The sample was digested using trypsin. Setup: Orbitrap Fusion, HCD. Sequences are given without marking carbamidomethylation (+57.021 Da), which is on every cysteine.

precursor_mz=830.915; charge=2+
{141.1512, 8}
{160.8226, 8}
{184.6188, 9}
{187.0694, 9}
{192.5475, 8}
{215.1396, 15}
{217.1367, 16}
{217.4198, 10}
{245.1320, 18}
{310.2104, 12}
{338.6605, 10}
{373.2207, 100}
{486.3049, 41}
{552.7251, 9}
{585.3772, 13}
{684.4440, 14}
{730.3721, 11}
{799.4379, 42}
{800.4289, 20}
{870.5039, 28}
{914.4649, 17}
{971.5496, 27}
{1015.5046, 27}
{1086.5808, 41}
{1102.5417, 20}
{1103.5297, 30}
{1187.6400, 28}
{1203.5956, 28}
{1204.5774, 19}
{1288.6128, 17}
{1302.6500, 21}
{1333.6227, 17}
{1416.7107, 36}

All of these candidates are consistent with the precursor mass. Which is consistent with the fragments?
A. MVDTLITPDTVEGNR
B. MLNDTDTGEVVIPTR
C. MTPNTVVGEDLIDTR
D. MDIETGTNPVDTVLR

B, that is, MLNDTDTGEVVIPTR. Matching b and y ions: 0 for A, 12 for B, 0 for C and 0 for D.

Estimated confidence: confident, 99%
Labelled peaks: {"a2": 217.1367, "b2": 245.1320, "y3": 373.2207, "y4": 486.3049, "y5": 585.3772, "y6": 684.4440, "y8": 870.5039, "y9": 971.5496, "y10": 1086.5808, "y11": 1187.6400, "b12": 1288.6128, "y12": 1302.6500, "y13": 1416.7107}